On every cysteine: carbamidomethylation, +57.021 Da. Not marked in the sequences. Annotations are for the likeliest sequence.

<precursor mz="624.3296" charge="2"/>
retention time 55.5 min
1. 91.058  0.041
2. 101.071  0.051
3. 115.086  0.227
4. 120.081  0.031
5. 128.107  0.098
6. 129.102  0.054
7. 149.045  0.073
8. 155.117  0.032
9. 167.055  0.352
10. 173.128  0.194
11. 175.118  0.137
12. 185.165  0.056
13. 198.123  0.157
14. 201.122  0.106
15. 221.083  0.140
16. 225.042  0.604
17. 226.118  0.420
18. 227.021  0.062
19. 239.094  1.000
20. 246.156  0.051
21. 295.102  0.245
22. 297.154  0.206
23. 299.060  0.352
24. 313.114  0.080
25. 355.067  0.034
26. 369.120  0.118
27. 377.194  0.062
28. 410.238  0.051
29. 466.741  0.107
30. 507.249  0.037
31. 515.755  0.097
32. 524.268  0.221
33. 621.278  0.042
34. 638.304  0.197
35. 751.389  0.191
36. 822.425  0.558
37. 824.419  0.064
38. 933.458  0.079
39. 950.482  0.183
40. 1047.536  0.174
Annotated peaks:
m/z 175.118: y_1
m/z 246.156: y_2
m/z 377.194: y_3
m/z 638.304: y_5
m/z 751.389: y_6
m/z 822.425: y_7
m/z 950.482: y_8
m/z 1047.536: y_9
m/z 201.122: b_2
m/z 621.278: y_5-NH3
m/z 933.458: y_8-NH3
m/z 515.755: y_9-NH3++
m/z 173.128: a_2
m/z 297.154: int PQA
m/z 410.238: int PQAI
m/z 101.071: imm Q
m/z 120.081: imm F
Proposed peptide: VTPQAINFMAR, firm
Formula: C55H90N16O15S | Calculated mass: 1246.6492 Da | Precursor error: -3.7 ppm | Backbone bonds with an ion: 8 of 10 | Protein match: Riboflavin biosynthesis protein RibBA (ribBA, A0A0K2G9V5) | Location: 42-52 | Taxon: Nitrospira moscoviensis | Measured neutral mass: 1246.645 Da | Order not fixed by the main ion series: V1-T2, N7-F8

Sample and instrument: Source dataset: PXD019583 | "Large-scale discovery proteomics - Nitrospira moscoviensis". The sample is from Nitrospira moscoviensis. Experimental condition: run type: fraction series; strain: M-1; genome: NZ_CP011801.1; material: cells; medium: NOB mineral salts medium with nitrite; setting: membrane bioreactor, steady state; extract: soluble protein fraction, high pH reversed-phase fractionated; fraction: high pH fraction 7. Proteolysis: trypsin. MS/MS acquired on Q Exactive.